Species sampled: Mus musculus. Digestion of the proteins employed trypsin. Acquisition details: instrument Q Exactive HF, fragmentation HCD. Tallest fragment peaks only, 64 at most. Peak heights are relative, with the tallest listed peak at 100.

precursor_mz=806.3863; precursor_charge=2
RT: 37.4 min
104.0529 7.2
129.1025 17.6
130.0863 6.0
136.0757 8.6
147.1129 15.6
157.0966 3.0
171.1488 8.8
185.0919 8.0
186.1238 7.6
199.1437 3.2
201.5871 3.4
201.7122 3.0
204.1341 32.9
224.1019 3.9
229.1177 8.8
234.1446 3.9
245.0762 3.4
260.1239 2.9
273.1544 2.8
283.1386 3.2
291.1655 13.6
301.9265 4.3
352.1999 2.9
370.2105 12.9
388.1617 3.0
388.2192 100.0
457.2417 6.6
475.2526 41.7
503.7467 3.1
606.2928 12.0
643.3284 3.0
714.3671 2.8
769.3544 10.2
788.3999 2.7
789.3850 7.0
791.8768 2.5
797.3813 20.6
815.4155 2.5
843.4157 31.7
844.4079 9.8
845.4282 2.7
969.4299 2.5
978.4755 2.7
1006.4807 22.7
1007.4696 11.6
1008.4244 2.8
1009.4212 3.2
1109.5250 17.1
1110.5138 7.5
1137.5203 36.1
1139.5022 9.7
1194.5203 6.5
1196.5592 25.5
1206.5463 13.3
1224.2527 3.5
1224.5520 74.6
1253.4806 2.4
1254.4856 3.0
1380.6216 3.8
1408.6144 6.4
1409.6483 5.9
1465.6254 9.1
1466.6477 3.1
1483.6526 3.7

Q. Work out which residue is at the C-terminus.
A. Lysine (K)

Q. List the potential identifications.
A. VVCRANAEYMSPSGK, 0.99

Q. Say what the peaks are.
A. 104.0529 [immonium M]; 129.1025 [y1-H2O]; 130.0863 [y1-NH3]; 136.0757 [immonium Y]; 147.1129 [y1]; 157.0966 [internal SP-CO]; 171.1488 [a2]; 185.0919 [internal SP]; 186.1238 [y2-H2O]; 199.1437 [b2]; 204.1341 [y2]; 273.1544 [y3-H2O]; 291.1655 [y3]; 370.2105 [y4-H2O]; 388.2192 [y4]; 457.2417 [y5-H2O]; 475.2526 [y5]; 503.7467 [b9++]; 606.2928 [y6]; 643.3284 [b6]; 714.3671 [b7]; 769.3544 [y7]; 797.3813 [prec-H2O++]; 815.4155 [a8]; 843.4157 [b8]; 969.4299 [y9]; 1006.4807 [b9]; 1109.5250 [a10]; 1137.5203 [b10]; 1196.5592 [a11]; 1206.5463 [b11-H2O]; 1224.5520 [b11]; 1408.6144 [b13]

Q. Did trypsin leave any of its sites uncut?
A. Number missed: 1, directly after R4.